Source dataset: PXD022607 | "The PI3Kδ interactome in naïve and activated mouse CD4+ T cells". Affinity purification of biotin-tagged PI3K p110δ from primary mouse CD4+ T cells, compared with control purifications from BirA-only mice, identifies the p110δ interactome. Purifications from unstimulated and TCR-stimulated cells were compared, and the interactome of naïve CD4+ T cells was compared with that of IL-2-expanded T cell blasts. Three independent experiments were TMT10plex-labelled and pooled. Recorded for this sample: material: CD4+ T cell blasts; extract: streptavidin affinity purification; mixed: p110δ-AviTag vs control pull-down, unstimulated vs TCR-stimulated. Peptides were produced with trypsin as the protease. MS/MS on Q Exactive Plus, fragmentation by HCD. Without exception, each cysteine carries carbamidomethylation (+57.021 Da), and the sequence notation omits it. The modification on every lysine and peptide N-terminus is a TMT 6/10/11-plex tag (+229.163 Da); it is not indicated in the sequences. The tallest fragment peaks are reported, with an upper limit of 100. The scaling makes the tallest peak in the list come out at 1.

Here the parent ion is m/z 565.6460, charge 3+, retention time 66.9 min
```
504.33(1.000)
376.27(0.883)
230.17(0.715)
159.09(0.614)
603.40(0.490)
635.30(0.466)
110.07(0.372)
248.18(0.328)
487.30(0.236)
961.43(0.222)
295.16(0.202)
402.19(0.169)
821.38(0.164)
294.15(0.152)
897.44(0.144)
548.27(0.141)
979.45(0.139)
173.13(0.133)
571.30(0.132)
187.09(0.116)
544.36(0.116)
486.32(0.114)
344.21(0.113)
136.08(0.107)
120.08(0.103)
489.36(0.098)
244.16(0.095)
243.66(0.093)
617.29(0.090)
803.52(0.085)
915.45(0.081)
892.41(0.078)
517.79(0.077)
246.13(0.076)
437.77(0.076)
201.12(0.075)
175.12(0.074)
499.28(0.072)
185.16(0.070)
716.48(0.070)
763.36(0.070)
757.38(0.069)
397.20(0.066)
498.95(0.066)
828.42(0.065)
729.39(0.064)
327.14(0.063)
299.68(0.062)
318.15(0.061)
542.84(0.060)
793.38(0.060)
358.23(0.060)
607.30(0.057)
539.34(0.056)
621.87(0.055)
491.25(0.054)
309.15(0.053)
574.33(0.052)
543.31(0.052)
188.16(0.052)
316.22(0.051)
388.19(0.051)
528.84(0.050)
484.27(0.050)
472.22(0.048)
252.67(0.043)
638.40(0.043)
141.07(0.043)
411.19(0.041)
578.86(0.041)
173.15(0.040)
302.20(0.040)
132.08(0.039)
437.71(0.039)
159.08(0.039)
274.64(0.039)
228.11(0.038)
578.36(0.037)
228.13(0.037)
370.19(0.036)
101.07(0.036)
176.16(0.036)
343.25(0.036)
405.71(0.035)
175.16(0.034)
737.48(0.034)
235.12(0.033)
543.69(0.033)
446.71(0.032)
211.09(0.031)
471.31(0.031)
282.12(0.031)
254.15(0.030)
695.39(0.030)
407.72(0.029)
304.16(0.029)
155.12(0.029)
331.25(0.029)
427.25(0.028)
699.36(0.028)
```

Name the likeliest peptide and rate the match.
NM[Oxidation]GSWASLVQK, 0.99

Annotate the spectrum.
y1	376.27
y2	504.33
y2^2+	252.67
y3	603.40
y3^2+	302.20
y4	716.48
y5	803.52
b1	344.21
b2	491.25
b3	548.27
b4	635.30
b5	821.38
b6	892.41
b7	979.45
y2-H2O	486.32
y2-NH3	487.30
y2-NH3^2+	244.16
b2-CH4SO	427.25
b3-CH4SO	484.27
b4-CH4SO	571.30
b4-H2O	617.29
b5-CH4SO	757.38
b6-CH4SO	828.42
b7-CH4SO	915.45
b7-H2O	961.43
a1	316.22
a4	607.30
a5	793.38
int. AS-H2O	141.07
int. AS	159.08
int. SL-CO	173.13
int. SL	201.12
int. VQ	228.13
immonium Q	101.07
immonium W	159.09
intact tag	230.17

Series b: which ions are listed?
b1, b2, b3, b4, b5, b6 and b7.

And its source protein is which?
Bromodomain-containing protein 4 (Brd4, Q9ESU6), residues 1234 to 1244.

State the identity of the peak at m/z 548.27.
The ion b3 accounts for m/z 548.27: the first 3 residues (NMG), charge 1+.